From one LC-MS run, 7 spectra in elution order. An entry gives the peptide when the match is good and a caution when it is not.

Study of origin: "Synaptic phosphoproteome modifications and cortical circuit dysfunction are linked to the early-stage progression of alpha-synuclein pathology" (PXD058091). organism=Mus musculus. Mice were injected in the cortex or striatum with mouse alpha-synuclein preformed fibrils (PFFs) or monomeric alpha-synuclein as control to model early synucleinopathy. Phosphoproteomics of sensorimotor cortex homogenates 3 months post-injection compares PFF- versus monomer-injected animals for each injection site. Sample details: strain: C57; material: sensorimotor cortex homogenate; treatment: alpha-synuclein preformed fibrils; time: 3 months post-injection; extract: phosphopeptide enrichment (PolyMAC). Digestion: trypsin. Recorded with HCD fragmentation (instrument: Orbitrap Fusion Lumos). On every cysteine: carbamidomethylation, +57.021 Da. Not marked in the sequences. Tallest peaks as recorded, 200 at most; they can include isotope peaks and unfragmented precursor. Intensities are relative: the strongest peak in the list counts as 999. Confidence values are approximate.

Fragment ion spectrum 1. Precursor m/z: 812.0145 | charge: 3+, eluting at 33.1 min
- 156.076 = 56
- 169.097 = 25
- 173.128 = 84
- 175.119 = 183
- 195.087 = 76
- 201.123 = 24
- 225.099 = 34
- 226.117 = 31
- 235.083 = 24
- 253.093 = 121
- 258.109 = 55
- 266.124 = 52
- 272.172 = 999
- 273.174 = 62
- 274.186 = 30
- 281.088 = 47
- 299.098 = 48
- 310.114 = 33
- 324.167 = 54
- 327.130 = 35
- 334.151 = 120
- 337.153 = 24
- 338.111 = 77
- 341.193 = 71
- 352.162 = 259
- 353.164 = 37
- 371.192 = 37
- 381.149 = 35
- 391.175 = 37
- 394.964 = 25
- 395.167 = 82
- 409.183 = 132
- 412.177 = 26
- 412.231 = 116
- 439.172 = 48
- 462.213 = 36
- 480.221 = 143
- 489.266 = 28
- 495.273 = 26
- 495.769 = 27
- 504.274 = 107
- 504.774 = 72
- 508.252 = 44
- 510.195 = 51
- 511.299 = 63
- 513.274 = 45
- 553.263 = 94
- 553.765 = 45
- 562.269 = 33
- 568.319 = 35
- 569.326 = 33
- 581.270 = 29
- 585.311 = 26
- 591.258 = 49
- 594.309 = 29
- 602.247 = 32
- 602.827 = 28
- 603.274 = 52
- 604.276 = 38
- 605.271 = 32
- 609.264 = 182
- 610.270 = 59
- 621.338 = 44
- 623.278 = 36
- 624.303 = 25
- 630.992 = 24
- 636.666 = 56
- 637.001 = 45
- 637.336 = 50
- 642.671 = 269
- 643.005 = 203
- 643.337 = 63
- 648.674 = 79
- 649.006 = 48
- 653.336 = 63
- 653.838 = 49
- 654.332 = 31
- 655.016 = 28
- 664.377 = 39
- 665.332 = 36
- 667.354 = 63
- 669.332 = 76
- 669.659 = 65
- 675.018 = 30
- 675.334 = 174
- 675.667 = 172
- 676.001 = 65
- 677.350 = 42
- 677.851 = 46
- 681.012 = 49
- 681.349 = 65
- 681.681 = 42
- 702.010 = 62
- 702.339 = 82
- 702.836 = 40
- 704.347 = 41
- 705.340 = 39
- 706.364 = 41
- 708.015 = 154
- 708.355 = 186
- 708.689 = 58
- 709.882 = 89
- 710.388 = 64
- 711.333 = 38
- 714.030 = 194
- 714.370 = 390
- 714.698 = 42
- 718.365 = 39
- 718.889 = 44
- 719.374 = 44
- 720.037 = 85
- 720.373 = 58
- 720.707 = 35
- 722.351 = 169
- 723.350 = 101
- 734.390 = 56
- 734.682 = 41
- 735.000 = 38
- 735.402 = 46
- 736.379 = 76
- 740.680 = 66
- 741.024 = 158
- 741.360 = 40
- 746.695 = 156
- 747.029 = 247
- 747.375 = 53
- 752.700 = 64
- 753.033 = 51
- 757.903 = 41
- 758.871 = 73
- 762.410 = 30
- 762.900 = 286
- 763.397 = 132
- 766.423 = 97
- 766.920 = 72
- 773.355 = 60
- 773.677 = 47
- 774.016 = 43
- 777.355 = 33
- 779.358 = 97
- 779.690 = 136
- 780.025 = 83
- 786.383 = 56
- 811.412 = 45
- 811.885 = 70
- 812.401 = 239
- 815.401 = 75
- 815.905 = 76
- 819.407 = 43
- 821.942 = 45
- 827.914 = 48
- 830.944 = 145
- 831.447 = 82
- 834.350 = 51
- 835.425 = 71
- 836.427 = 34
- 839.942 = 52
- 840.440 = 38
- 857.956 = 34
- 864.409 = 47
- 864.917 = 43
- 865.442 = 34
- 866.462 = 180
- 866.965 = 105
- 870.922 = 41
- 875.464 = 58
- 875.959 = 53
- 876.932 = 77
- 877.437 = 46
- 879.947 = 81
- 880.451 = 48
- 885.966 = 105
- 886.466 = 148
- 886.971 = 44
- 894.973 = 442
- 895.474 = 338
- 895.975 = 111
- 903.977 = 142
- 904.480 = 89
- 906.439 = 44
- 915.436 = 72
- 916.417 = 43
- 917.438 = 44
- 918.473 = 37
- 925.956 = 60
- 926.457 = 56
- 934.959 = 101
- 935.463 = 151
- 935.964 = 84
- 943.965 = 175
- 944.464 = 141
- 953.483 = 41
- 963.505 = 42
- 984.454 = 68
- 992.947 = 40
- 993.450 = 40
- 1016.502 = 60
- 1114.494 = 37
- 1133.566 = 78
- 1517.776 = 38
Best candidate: VDHGAEIITQS(ph)PSRSS(ph)VAS(ph)PR
Match probability: 0.30
Competing matches: VDHGAEIITQS(ph)PS(ph)RSSVAS(ph)PR [0.30]; VDHGAEIITQS(ph)PSRS(ph)SVAS(ph)PR [0.25]
The site of the modification is ambiguous.
Matched peaks for the first candidate: 175.119 -> y1 | 258.109 -> GAE internal | 266.124 -> HGA internal | 272.172 -> y2 | 273.174 -> y2 iso1 | 310.114 -> DHG internal | 324.167 -> a3 | 334.151 -> b3-H2O | 338.111 -> S(ph)VA internal | 341.193 -> y3-H3PO4 | 352.162 -> b3 | 353.164 -> b3 iso1 | 371.192 -> GAEI internal | 381.149 -> DHGA internal | 391.175 -> b4-H2O | 395.167 -> HGAE internal | 409.183 -> b4 | 412.231 -> y4-H3PO4 | 439.172 -> y3 | 462.213 -> b5-H2O | 480.221 -> b5 | 510.195 -> ITQS(ph) internal | 511.299 -> y5-H3PO4 | 553.263 -> y10-H3PO4++ | 553.765 -> y10-H3PO4++ iso1 | 581.270 -> a6 | 591.258 -> b6-H2O | 602.247 -> y10++ | 609.264 -> b6 | 610.270 -> b6 iso1 | 722.351 -> b7 | 723.350 -> b7 iso1 | 777.355 -> b14-H2O++ | 779.358 -> precursor-H3PO4+++ | 779.690 -> precursor-H3PO4+++ iso1 | 780.025 -> precursor-H3PO4+++ iso2 | 835.425 -> b8 | 836.427 -> b8 iso1 | 864.409 -> y15-H3PO4++ | 864.917 -> y15-H3PO4++ iso1 | 918.473 -> b9-H2O | 992.947 -> y18-H3PO4++ | 993.450 -> y18-H3PO4++ iso1 | 1133.566 -> b11-H3PO4

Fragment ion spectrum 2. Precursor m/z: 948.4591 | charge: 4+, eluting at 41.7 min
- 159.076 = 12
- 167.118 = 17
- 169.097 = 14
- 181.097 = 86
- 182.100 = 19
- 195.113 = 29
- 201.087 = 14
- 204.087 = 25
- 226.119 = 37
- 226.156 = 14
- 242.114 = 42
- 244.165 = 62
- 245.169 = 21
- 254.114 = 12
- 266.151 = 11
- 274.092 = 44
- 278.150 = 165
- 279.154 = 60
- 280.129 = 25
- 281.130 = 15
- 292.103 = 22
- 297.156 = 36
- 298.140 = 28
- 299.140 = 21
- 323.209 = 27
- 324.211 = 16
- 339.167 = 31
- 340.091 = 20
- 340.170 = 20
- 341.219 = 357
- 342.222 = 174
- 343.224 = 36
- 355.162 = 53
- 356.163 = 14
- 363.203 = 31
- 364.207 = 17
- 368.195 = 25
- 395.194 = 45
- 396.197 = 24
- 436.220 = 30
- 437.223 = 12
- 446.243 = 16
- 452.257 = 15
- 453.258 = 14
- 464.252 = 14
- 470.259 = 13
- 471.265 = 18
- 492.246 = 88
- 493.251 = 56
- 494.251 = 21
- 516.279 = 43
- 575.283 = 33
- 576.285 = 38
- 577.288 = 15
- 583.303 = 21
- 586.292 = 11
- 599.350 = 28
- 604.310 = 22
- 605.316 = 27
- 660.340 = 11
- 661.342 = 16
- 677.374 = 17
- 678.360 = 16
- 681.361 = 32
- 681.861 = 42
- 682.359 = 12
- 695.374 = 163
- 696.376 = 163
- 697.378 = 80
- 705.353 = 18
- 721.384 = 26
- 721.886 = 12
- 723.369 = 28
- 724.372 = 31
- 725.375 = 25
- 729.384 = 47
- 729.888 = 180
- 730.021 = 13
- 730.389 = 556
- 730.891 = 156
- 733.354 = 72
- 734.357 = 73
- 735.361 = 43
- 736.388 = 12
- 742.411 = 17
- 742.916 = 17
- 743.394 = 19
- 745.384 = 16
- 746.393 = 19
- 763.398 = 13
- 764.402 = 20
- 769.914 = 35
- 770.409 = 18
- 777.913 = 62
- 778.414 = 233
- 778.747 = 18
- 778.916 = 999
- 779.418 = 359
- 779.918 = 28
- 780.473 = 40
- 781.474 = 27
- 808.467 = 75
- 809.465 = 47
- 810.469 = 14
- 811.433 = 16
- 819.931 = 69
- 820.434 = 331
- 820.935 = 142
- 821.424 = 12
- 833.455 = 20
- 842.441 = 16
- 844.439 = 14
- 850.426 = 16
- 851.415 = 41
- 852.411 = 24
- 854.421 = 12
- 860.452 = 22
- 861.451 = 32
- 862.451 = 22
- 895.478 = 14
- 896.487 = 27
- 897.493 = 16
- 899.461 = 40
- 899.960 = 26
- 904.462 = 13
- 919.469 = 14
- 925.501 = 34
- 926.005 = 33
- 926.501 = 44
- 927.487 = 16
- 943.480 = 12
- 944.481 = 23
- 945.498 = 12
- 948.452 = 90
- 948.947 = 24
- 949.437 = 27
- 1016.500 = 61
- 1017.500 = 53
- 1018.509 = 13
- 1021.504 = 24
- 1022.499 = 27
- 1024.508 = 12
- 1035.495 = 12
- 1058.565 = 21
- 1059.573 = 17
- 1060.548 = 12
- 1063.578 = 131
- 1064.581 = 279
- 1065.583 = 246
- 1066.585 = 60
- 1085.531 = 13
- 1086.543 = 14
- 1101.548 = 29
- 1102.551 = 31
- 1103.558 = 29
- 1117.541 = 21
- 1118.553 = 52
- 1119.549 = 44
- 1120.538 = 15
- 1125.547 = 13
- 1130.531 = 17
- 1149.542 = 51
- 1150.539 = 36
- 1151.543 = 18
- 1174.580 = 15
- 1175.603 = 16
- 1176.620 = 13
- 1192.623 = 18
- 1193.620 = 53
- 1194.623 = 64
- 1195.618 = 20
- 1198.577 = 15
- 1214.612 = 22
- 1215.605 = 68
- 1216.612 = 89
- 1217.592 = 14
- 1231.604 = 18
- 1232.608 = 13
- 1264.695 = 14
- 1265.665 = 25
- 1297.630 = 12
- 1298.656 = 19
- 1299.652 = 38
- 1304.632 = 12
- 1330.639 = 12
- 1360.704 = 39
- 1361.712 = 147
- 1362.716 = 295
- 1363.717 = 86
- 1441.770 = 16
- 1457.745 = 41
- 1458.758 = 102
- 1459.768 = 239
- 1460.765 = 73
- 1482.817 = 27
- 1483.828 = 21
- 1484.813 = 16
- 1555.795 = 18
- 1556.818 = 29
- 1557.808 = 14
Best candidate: RTPNNPGNPSNPGPPKT(ph)PEN(deam)SLIVTNPSSTQPNSAK
Match probability: 0.25
Competing matches: RTPNNPGNPSNPGPPKT(ph)PENSLIVTNPSSTQPNSAK at M+1 [0.15]; RTPNNPGNPSNPGPPKTPENS(ph)LIVTNPSSTQPNSAK at M+1 [0.05]
Matched peaks for the first candidate: 516.279 -> y5 | 575.283 -> b11++ | 583.303 -> b5 | 745.384 -> y7 | 769.914 -> y15-H2O++ | 770.409 -> y15-H2O++ iso1 | 778.916 -> y15++ | 779.418 -> y15++ iso1 | 779.918 -> y15++ iso2 | 851.415 -> b8 | 852.411 -> b8 iso1 | 944.481 -> y18++ | 948.452 -> precursor++++ | 1016.500 -> y10 | 1017.500 -> y10 iso1 | 1018.509 -> y10 iso2 | 1035.495 -> b10 | 1125.547 -> b22-H3PO4++ | 1130.531 -> y11 | 1149.542 -> b11 | 1150.539 -> b11 iso1 | 1151.543 -> b11 iso2 | 1231.604 -> y12 | 1232.608 -> y12 iso1 | 1330.639 -> y13 | 1555.795 -> y31-H3PO4++ | 1556.818 -> y15 | 1557.808 -> y15 iso1

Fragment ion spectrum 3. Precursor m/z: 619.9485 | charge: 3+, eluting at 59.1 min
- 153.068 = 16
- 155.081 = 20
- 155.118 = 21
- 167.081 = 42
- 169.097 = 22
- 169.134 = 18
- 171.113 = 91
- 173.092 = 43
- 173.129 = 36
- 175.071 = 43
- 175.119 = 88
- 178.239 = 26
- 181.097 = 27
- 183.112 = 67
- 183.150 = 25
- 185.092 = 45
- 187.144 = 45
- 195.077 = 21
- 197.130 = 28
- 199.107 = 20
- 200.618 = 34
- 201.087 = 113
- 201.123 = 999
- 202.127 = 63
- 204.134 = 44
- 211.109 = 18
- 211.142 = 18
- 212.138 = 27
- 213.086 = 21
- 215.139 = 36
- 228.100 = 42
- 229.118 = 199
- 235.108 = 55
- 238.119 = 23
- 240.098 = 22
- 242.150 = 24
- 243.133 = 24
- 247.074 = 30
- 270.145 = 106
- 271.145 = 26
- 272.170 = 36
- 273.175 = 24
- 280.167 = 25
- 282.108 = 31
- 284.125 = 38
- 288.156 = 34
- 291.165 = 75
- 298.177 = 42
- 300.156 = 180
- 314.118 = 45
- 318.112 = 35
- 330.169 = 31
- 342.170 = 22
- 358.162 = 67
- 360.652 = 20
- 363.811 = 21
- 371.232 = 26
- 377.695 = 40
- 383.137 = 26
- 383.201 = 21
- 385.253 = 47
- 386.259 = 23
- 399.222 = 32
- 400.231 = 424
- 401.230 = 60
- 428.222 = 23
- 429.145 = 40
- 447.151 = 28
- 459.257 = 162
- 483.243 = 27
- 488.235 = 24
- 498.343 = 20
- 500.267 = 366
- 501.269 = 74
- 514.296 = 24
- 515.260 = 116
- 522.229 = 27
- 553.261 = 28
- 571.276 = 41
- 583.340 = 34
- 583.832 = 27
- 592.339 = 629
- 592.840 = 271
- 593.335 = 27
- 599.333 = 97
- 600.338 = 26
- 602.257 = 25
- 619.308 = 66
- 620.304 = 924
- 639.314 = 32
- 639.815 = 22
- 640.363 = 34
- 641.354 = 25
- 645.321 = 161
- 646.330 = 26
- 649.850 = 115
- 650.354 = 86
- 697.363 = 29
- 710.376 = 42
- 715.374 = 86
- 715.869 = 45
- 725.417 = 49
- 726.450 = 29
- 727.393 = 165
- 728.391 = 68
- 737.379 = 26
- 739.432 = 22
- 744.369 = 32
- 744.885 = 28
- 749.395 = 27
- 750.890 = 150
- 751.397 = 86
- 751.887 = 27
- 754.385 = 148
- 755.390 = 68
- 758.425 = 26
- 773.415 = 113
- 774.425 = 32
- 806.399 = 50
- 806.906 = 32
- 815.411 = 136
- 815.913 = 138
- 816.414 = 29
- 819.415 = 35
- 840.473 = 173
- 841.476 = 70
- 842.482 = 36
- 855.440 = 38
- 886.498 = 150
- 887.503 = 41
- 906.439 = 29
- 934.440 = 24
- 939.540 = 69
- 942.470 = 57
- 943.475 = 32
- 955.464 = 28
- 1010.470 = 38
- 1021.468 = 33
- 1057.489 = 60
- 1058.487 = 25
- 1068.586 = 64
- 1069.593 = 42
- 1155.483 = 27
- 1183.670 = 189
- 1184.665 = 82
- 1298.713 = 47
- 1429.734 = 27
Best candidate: SSLAETLDSTGS(ph)LDPQR at M+1
Match probability: 0.90
Competing matches: SSLAETLDST(ph)GSLDPQR at M+1 [0.05]
The site of the modification is ambiguous.
Matched peaks for the first candidate: 175.071 -> b2 | 175.119 -> y1 | 200.618 -> y3++ | 270.145 -> b3-H2O | 288.156 -> b3 | 377.695 -> y7-H3PO4++ | 383.201 -> y3-NH3 | 400.231 -> y3 | 401.230 -> y3 iso1 | 428.222 -> y8-H3PO4++ | 488.235 -> b5 | 515.260 -> y4 | 571.276 -> b6-H2O | 697.363 -> y6-H3PO4 | 754.385 -> y7-H3PO4 | 755.390 -> y7-H3PO4 iso1 | 855.440 -> y8-H3PO4 | 942.470 -> y9-H3PO4 | 943.475 -> y9-H3PO4 iso1 | 1057.489 -> y10-H3PO4 | 1058.487 -> y10-H3PO4 iso1 | 1155.483 -> y10

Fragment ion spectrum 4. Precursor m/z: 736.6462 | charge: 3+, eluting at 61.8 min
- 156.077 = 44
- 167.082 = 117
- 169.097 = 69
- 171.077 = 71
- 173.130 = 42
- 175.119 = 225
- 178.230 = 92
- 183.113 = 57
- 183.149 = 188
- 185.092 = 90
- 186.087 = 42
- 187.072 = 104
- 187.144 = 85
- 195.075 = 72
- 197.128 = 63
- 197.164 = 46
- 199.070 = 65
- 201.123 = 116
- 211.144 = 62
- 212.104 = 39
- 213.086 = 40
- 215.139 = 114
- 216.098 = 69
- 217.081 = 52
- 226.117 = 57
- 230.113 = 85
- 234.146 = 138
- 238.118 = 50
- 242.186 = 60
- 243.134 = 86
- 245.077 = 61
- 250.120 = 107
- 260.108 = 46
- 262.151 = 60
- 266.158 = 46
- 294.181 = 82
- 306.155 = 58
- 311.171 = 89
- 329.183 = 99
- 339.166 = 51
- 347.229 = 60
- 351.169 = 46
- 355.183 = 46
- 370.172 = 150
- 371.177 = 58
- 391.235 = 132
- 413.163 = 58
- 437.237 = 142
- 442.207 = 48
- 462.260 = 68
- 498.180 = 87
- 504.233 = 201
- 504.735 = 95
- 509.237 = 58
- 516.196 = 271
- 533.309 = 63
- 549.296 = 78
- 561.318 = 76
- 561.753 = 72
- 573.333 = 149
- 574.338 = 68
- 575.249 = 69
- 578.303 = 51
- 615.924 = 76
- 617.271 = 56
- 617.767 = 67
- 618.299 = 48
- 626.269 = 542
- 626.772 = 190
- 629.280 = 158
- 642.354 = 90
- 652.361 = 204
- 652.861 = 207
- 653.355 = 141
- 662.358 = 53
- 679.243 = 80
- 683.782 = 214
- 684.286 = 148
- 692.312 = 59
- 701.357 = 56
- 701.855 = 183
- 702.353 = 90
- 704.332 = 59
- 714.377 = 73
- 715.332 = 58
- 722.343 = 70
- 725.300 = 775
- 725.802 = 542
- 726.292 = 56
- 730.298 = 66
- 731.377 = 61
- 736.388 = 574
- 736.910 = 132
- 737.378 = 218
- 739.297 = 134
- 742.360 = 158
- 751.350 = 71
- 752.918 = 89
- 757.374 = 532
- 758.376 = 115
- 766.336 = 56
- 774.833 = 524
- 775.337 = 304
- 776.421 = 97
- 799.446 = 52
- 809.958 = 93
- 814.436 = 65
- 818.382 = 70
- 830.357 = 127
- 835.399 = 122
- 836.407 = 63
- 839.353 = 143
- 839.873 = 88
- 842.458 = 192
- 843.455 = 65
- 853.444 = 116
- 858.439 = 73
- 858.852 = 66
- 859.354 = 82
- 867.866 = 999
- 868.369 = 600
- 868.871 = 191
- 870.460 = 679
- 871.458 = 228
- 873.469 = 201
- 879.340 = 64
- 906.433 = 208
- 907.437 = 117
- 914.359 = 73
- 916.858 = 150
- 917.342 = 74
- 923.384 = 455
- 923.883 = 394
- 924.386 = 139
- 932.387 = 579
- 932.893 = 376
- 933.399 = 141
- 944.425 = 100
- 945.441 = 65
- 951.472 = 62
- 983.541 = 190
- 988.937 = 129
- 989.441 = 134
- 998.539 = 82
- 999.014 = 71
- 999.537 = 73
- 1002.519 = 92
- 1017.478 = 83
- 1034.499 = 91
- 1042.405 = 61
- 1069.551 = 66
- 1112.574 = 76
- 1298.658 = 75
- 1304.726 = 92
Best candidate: TQS(ph)APNFTDMQANCVDISK at M+1
Match probability: 0.50
Competing matches: T(ph)QSAPNFTDMQANCVDISK at M+1 [0.35]
The site of the modification is ambiguous.
Matched peaks for the first candidate: 212.104 -> b2-H2O | 213.086 -> b2-NH3 | 230.113 -> b2 | 234.146 -> y2 | 347.229 -> y3 | 370.172 -> b4-H3PO4 | 371.177 -> b4-H3PO4 iso1 | 462.260 -> y4 | 509.237 -> y9-NH3++ | 561.318 -> y5 | 679.243 -> b6 | 704.332 -> y6-NH3 | 730.298 -> precursor-H2O+++ | 818.382 -> y7-NH3 | 835.399 -> y7 | 836.407 -> y7 iso1 | 906.433 -> y8 | 907.437 -> y8 iso1 | 944.425 -> b9-H3PO4 | 1017.478 -> y9-NH3 | 1034.499 -> y9 | 1042.405 -> b9

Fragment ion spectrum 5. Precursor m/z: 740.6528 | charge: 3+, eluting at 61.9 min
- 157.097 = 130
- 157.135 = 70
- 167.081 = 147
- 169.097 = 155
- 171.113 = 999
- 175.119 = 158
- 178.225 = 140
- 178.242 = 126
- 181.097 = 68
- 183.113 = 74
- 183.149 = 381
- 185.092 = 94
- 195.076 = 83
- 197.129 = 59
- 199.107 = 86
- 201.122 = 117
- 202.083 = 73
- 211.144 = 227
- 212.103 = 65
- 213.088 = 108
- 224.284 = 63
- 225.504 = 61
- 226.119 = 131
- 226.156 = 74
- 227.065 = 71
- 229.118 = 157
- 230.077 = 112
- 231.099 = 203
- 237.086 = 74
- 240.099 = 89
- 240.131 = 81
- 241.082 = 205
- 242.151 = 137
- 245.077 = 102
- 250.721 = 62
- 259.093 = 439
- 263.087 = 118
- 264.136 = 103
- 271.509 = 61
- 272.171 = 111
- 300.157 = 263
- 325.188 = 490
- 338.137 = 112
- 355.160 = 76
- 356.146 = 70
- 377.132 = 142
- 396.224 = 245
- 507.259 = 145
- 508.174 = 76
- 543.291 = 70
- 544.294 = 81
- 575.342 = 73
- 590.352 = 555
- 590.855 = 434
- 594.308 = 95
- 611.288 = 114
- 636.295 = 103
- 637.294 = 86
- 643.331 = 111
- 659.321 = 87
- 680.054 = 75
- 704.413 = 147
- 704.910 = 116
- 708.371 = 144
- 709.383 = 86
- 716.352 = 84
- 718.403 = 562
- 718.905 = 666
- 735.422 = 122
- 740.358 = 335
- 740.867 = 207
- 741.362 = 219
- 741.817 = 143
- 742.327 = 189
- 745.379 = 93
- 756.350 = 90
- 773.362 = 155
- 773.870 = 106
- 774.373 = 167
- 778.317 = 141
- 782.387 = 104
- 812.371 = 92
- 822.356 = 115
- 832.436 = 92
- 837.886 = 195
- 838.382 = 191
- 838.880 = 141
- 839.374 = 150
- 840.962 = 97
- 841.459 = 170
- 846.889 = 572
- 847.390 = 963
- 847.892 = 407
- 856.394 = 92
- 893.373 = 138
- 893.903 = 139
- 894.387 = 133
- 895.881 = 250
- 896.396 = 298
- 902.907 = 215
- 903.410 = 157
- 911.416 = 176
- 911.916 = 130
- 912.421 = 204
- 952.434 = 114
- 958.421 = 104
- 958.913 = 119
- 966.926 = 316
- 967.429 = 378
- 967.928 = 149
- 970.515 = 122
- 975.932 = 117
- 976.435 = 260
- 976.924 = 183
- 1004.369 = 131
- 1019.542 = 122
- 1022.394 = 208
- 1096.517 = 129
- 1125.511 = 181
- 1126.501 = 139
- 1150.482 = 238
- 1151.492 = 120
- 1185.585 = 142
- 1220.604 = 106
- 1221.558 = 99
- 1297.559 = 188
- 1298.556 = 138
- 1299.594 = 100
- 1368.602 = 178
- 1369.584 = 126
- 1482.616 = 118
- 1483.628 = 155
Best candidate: AVEEPLNAFKES(ph)KGMMNDE at M+1
Match probability: 0.99
Matched peaks: 171.113 -> b2 | 245.077 -> y2-H2O | 263.087 -> y2 | 300.157 -> b3 | 325.188 -> PLN internal | 338.137 -> EEP-H2O internal | 356.146 -> EEP internal | 377.132 -> y3 | 396.224 -> PLNA internal | 508.174 -> y4 | 543.291 -> PLNAF internal | 544.294 -> PLNAF internal iso1 | 846.889 -> y15-H3PO4++ | 847.390 -> b15-H2O++ | 847.892 -> b15-H2O++ iso1 | 856.394 -> b15++ | 895.881 -> y15++ | 911.416 -> y16-H3PO4++ | 911.916 -> y16-H3PO4++ iso1 | 912.421 -> y16-H3PO4++ iso2 | 975.932 -> y17-H3PO4++ | 976.435 -> y17-H3PO4++ iso1 | 1022.394 -> y9-H3PO4 | 1150.482 -> y10-H3PO4 | 1151.492 -> y10-H3PO4 iso1 | 1297.559 -> y11-H3PO4 | 1298.556 -> y11-H3PO4 iso1 | 1368.602 -> y12-H3PO4

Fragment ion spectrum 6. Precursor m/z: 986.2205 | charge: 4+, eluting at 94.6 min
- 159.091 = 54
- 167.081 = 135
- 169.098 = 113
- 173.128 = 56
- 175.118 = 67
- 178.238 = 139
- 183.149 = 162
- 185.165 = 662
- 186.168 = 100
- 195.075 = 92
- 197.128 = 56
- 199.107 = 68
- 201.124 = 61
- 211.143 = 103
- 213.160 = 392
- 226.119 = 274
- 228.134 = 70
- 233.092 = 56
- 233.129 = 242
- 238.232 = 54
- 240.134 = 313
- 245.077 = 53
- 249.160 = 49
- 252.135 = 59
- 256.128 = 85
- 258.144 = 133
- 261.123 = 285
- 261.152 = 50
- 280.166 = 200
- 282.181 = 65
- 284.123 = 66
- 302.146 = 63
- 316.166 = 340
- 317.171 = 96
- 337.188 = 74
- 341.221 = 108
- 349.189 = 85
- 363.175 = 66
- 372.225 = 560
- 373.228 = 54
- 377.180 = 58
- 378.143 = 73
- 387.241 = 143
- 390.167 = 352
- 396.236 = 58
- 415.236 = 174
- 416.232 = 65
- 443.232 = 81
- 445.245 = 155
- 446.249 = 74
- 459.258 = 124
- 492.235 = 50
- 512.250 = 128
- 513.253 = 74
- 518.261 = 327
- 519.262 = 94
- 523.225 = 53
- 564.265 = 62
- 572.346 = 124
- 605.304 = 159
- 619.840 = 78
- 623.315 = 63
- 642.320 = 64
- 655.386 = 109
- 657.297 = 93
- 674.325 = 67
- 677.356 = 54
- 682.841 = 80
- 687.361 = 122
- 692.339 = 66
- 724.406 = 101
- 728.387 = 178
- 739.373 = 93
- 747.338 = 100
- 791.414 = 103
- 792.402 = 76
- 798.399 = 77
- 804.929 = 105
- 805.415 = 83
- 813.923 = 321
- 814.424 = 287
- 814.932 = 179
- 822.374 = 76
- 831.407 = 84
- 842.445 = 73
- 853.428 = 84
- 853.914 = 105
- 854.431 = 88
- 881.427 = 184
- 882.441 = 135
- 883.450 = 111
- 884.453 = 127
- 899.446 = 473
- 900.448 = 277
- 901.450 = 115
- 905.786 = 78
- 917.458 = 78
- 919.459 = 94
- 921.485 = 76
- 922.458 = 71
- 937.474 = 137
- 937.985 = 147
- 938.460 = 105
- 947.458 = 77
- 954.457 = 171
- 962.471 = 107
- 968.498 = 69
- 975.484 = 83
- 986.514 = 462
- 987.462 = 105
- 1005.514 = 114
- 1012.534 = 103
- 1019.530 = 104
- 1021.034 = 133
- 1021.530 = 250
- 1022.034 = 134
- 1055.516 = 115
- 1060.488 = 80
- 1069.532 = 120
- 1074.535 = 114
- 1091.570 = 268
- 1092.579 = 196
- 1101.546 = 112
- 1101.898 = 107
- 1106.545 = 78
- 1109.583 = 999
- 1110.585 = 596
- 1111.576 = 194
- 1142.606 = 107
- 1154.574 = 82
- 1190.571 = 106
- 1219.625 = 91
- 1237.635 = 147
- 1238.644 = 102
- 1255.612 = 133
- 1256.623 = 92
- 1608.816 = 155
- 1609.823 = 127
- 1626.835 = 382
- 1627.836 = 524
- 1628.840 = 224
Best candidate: VLYS(ph)PIS(ph)PLS(ph)PGHALEPAFVPYEKPLPDDISPQK
Match probability: 0.90
Matched peaks: 185.165 -> a2 | 186.168 -> a2 iso1 | 213.160 -> b2 | 258.144 -> y2-NH3 | 316.166 -> PAF internal | 317.171 -> PAF internal iso1 | 363.175 -> PGHA internal | 372.225 -> y3 | 373.228 -> y3 iso1 | 378.143 -> S(ph)PI internal | 390.167 -> PYE internal | 415.236 -> PAFV internal | 445.245 -> b4-H3PO4 | 446.249 -> b4-H3PO4 iso1 | 459.258 -> y4 | 518.261 -> PYEK internal | 519.262 -> PYEK internal iso1 | 572.346 -> y5 | 605.304 -> PGHALE internal | 655.386 -> b6-H3PO4 | 687.361 -> y6 | 805.415 -> y14-NH3++ | 813.923 -> y14++ | 814.424 -> y14++ iso1 | 814.932 -> y14++ iso2 | 822.374 -> b7-H3PO4 | 899.446 -> y8 | 900.448 -> y8 iso1 | 901.450 -> y8 iso2 | 1012.534 -> y9 | 1021.034 -> y18++ | 1021.530 -> y18++ iso1 | 1022.034 -> y18++ iso2 | 1091.570 -> y10-H2O | 1092.579 -> y10-H2O iso1 | 1109.583 -> y10 | 1110.585 -> y10 iso1 | 1237.635 -> y22-NH3++ | 1608.816 -> y14-H2O | 1609.823 -> y14-H2O iso1 | 1626.835 -> y14 | 1627.836 -> y14 iso1 | 1628.840 -> y14 iso2

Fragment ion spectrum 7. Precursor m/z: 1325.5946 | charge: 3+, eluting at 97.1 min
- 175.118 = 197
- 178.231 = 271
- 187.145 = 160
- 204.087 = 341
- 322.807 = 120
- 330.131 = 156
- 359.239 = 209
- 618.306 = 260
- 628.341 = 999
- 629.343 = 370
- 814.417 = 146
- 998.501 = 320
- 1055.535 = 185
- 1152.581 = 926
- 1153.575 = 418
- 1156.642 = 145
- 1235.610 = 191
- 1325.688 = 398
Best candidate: TLYEEAEEASDISQQVANLAIS(ph)PTT(ph)PGPSWPGDALR at M+1
Match probability: 0.30
Competing matches: TLYEEAEEAS(ph)DISQQVANLAISPTT(ph)PGPSWPGDALR at M+1 [0.05]; TLYEEAEEASDIS(ph)QQVANLAISPTT(ph)PGPSWPGDALR at M+1 [0.05]
The site of the modification is ambiguous.
Matched peaks for the first candidate: 175.118 -> y1 | 187.145 -> a2 | 330.131 -> EEA internal | 359.239 -> y3 | 618.306 -> y12-H3PO4++ | 628.341 -> y6 | 629.343 -> y6 iso1 | 814.417 -> y7 | 998.501 -> y9 | 1152.581 -> y11 | 1153.575 -> y11 iso1 | 1235.610 -> y12-H3PO4